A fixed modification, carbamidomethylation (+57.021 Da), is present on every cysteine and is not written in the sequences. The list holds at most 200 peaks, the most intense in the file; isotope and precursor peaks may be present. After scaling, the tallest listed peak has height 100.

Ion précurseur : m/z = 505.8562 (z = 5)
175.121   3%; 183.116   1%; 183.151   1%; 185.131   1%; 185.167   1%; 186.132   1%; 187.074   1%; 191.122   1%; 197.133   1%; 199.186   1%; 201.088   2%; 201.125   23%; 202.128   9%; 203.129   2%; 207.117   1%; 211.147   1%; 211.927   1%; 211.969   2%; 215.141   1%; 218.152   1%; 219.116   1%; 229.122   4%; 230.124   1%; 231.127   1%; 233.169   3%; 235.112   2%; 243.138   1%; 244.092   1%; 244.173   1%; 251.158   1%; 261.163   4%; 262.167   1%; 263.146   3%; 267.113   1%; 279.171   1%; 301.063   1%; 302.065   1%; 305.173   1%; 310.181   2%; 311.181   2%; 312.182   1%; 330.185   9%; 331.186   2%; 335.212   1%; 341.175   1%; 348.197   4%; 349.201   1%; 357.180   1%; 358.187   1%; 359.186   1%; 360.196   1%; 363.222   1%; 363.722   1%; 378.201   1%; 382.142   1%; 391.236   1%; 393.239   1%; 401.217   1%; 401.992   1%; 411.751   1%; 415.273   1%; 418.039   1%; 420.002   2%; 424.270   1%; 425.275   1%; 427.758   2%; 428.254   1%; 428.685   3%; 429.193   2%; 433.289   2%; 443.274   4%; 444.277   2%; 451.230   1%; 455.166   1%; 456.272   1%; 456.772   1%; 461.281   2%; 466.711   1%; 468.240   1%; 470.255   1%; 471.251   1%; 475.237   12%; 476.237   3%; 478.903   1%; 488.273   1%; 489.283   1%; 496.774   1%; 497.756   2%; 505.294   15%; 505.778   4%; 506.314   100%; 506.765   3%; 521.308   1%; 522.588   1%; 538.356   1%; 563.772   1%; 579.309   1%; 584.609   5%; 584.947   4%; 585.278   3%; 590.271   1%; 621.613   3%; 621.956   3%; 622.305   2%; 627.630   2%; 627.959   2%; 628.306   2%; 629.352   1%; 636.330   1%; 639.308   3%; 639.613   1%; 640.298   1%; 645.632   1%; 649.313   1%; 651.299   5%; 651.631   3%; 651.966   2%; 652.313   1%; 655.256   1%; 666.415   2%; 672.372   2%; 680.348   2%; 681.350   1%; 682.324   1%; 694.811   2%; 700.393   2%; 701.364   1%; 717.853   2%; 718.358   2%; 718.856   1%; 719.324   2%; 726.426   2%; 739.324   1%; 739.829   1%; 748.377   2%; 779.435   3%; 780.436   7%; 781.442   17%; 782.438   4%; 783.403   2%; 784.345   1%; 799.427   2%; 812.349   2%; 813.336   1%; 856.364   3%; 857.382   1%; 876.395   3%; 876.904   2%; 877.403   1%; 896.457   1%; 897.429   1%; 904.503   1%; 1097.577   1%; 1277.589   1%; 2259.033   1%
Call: IFSIIAEGEMHEAIKHEDPCAK [secure, 99%]
Calculated monoisotopic mass: 2524.2090 Da
Precursor error: +14.1 ppm
Explained intensity: 32%
Bonds covered: 14 of 21
Protein match: Importin-5 (IPO5, O00410)
Position in protein: 1038-1059
Interpreted peaks:
201.13  y2-NH3
202.13  y2-NH3 isotope
203.13  y2-NH3 2nd isotope
218.15  y2
233.17  a2
261.16  b2
262.17  b2 isotope
330.19  b3-H2O
331.19  b3-H2O isotope
348.20  b3
349.20  b3 isotope
382.14  int(HED)
428.69  y7++
443.27  b4-H2O
444.28  b4-H2O isotope
461.28  b4
475.24  y4
476.24  y4 isotope
478.90  y12+++
522.59  y13+++
584.61  y15+++
584.95  y15+++ isotope
585.28  y15+++ 2nd isotope
590.27  y5
627.63  y16+++
627.96  y16+++ isotope
640.30  y11-H2O++
649.31  y11++
651.30  y17+++
651.63  y17+++ isotope
651.97  y17+++ 2nd isotope
717.85  y12++
718.36  y12++ isotope
718.86  y12++ 2nd isotope
719.32  y6
856.36  y7
876.40  y15++
876.90  y15++ isotope
877.40  y15++ 2nd isotope

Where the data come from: The sample originates from Homo sapiens. Experimental condition: strain: HK-2; material: cells. For digestion, trypsin was used. Fragmentation: HCD; instrument: Q Exactive.